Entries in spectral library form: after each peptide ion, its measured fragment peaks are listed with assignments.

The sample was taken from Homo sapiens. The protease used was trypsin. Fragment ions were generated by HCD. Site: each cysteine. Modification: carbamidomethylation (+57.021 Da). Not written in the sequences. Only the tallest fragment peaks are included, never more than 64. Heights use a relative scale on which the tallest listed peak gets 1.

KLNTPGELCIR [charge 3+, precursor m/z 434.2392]
mz[101.108] = 0.070 [a1]
mz[102.055] = 0.289 [immonium E]
mz[110.072] = 0.215
mz[116.071] = 0.110
mz[120.081] = 0.629
mz[129.102] = 0.441
mz[130.065] = 0.142
mz[130.086] = 0.088
mz[136.076] = 0.128
mz[143.081] = 0.099
mz[143.118] = 0.247
mz[147.113] = 0.224
mz[155.118] = 0.071
mz[158.092] = 0.063 [y1-17]
mz[159.091] = 0.140
mz[161.092] = 0.080
mz[170.060] = 0.091
mz[171.113] = 0.127
mz[175.119] = 0.316 [y1]
mz[183.149] = 0.067
mz[187.108] = 0.087
mz[187.144] = 0.065
mz[197.128] = 0.072
mz[210.950] = 0.087
mz[215.139] = 0.091
mz[217.105] = 0.062
mz[217.134] = 0.097
mz[227.292] = 0.066
mz[227.304] = 0.105
mz[229.118] = 0.064
mz[246.127] = 0.125
mz[246.182] = 0.069
mz[274.122] = 0.081
mz[284.123] = 0.148 [int PGE]
mz[288.202] = 0.269 [y2]
mz[294.181] = 0.097
mz[304.161] = 0.063
mz[317.132] = 0.143
mz[348.655] = 0.145
mz[356.229] = 0.071 [b3]
mz[372.168] = 0.078
mz[417.184] = 0.103
mz[439.266] = 0.178 [b4-18]
mz[448.233] = 1.000 [y3]
mz[452.180] = 0.128
mz[457.276] = 0.173 [b4]
mz[517.797] = 0.068
mz[561.318] = 0.575 [y4]
mz[579.312] = 0.123
mz[599.248] = 0.178
mz[611.352] = 0.140 [b6]
mz[612.105] = 0.084
mz[650.397] = 0.072
mz[672.350] = 0.114 [y5-18]
mz[678.380] = 0.148
mz[685.373] = 0.080
mz[690.359] = 0.090 [y5]
mz[696.298] = 0.159
mz[719.415] = 0.107
mz[729.372] = 0.101 [y6-18]
mz[739.506] = 0.064
mz[740.393] = 0.306 [b7]
mz[747.380] = 0.373 [y6]
mz[795.395] = 0.067
Match confidence: high, 99%

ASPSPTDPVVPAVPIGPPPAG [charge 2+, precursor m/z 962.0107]
mz[120.081] = 0.042
mz[126.055] = 0.068
mz[127.086] = 0.065 [int GP-28]
mz[136.076] = 0.051
mz[155.081] = 0.119 [int GP]
mz[169.097] = 0.041 [int PA]
mz[183.149] = 0.046
mz[185.092] = 0.060 [int SP]
mz[195.113] = 0.086 [int PP]
mz[197.128] = 0.072 [int PV]
mz[244.129] = 0.224 [y3]
mz[252.134] = 0.099 [int GPP]
mz[268.165] = 0.218 [int VPA]
mz[296.196] = 0.069 [int PVV]
mz[314.134] = 0.162 [int PTD]
mz[337.223] = 0.041
mz[341.181] = 0.822 [y4]
mz[343.160] = 0.044 [b4]
mz[363.201] = 0.064 [int PPPA]
mz[365.219] = 0.056 [int PAVP]
mz[367.233] = 0.056 [int VVPA]
mz[401.165] = 0.050 [int SPTD]
mz[420.223] = 0.069
mz[438.203] = 0.045
mz[438.234] = 1.000 [y5]
mz[438.266] = 0.043
mz[454.266] = 0.072
mz[462.268] = 0.040 [int PIGPP]
mz[478.302] = 0.042 [int PAVPI]
mz[480.209] = 0.043
mz[495.255] = 0.512 [y6]
mz[498.219] = 0.393 [int PSPTD]
mz[510.254] = 0.098 [int PTDPV]
mz[535.322] = 0.065 [int PAVPIG]
mz[563.355] = 0.063 [int PVVPAV]
mz[585.249] = 0.114
mz[609.322] = 0.113 [int PTDPVV]
mz[618.323] = 0.058
mz[630.360] = 0.061
mz[638.278] = 0.060 [b7-18]
mz[656.286] = 0.075 [b7]
mz[694.339] = 0.039
mz[705.391] = 0.951 [y8]
mz[743.382] = 0.201
mz[775.397] = 0.062
mz[793.404] = 0.104
mz[804.457] = 0.081 [y9]
mz[834.399] = 0.041 [b9-18]
mz[852.405] = 0.077 [b9]
mz[860.903] = 0.053
mz[861.399] = 0.068
mz[865.436] = 0.045
mz[897.515] = 0.053
mz[906.439] = 0.041
mz[913.483] = 0.046
mz[923.439] = 0.076
mz[933.467] = 0.176 [b10-18]
mz[951.475] = 0.440 [b10]
mz[970.450] = 0.047
mz[972.549] = 0.594 [y11]
mz[1119.560] = 0.042 [b12]
mz[1129.573] = 0.039
mz[1218.634] = 0.168 [b13]
mz[1361.641] = 0.041
Match confidence: high, 99%

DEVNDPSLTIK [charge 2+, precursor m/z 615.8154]
mz[102.055] = 0.181 [immonium E]
mz[110.071] = 0.351
mz[120.081] = 0.220
mz[129.066] = 0.050
mz[129.102] = 0.217 [y1-18]
mz[136.076] = 0.113
mz[140.727] = 0.048
mz[141.066] = 0.052
mz[143.118] = 0.063
mz[147.113] = 0.159 [y1]
mz[155.081] = 0.104
mz[158.092] = 0.047
mz[159.077] = 0.052
mz[167.092] = 0.082
mz[169.097] = 0.060
mz[171.076] = 0.074
mz[173.092] = 0.126
mz[175.119] = 0.209
mz[177.102] = 0.063
mz[181.061] = 0.143
mz[183.076] = 0.046
mz[185.092] = 0.058
mz[185.128] = 0.052
mz[186.087] = 0.112
mz[187.071] = 0.050
mz[199.071] = 0.106
mz[201.087] = 0.062
mz[201.123] = 0.062
mz[211.108] = 0.044
mz[214.119] = 0.091
mz[217.082] = 0.619 [a2]
mz[230.076] = 0.043
mz[245.077] = 1.000 [b2]
mz[257.124] = 0.054
mz[260.197] = 0.069 [y2]
mz[266.125] = 0.086
mz[297.119] = 0.362
mz[300.118] = 0.044 [int DPS]
mz[301.186] = 0.104
mz[309.166] = 0.111
mz[315.129] = 0.094
mz[329.145] = 0.067 [int VND]
mz[337.161] = 0.129
mz[344.145] = 0.079 [b3]
mz[361.244] = 0.132 [y3]
mz[368.157] = 0.109
mz[381.212] = 0.074
mz[450.247] = 0.043
mz[494.294] = 0.066
mz[501.276] = 0.297
mz[565.264] = 0.053
mz[565.306] = 0.044
mz[640.403] = 0.043 [y6-18]
mz[658.413] = 0.708 [y6]
mz[674.365] = 0.099
mz[730.908] = 0.046
mz[773.438] = 0.160 [y7]
mz[887.482] = 0.370 [y8]
mz[888.473] = 0.104
mz[914.520] = 0.053
mz[969.529] = 0.048 [y9-17]
mz[986.542] = 0.090 [y9]
mz[1010.572] = 0.384
mz[1011.573] = 0.473
Match confidence: high, 99%

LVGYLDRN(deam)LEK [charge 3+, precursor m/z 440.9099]
mz[101.071] = 0.025
mz[102.055] = 0.065 [immonium E]
mz[110.072] = 0.051
mz[120.081] = 0.188
mz[129.102] = 0.381 [y1-18]
mz[130.086] = 0.344 [y1-17]
mz[136.062] = 0.066
mz[136.076] = 0.387 [immonium Y]
mz[147.113] = 0.509 [y1]
mz[157.097] = 0.024 [int VG]
mz[159.092] = 0.030
mz[185.165] = 0.958 [a2]
mz[187.144] = 0.053
mz[193.097] = 0.378 [int GY-28]
mz[199.180] = 0.079
mz[201.123] = 0.026 [int LD-28]
mz[213.087] = 0.035
mz[213.159] = 0.174 [b2]
mz[215.139] = 0.029
mz[221.092] = 0.146 [int GY]
mz[229.120] = 0.025 [int LD]
mz[240.134] = 0.050
mz[244.165] = 0.050
mz[246.126] = 0.055
mz[249.160] = 0.030
mz[258.145] = 0.156 [y2-18]
mz[267.149] = 0.028
mz[276.155] = 0.087 [y2]
mz[330.687] = 0.028 [y5(2+)]
mz[389.241] = 0.103 [y3]
mz[403.213] = 0.042 [y10(3+)]
mz[444.745] = 0.077 [y7(2+)]
mz[454.210] = 0.024
mz[500.246] = 0.034 [int LDRN(deam)]
mz[511.727] = 0.028
mz[516.796] = 0.028
mz[526.273] = 0.107 [y8(2+)]
mz[554.784] = 1.000 [y9(2+)]
mz[604.319] = 0.286 [y10(2+)]
mz[629.276] = 0.025
mz[660.366] = 0.087 [y5]
mz[704.365] = 0.028
mz[720.330] = 0.239
mz[721.324] = 0.066
mz[742.375] = 0.080
mz[757.385] = 0.031 [y6-18]
mz[758.370] = 0.027 [y6-17]
mz[760.383] = 0.031
mz[775.391] = 0.154 [y6]
mz[803.436] = 0.025
mz[805.414] = 0.063
mz[819.397] = 0.066
mz[833.412] = 0.131
mz[871.451] = 0.031 [y7-17]
mz[888.478] = 0.247 [y7]
mz[934.466] = 0.127
mz[935.456] = 0.045
mz[962.271] = 0.026
mz[962.456] = 0.384
mz[980.461] = 0.055
mz[1033.525] = 0.025 [y8-18]
mz[1051.536] = 0.034 [y8]
mz[1061.515] = 0.062
mz[1108.559] = 0.067 [y9]
Match confidence: high, 99%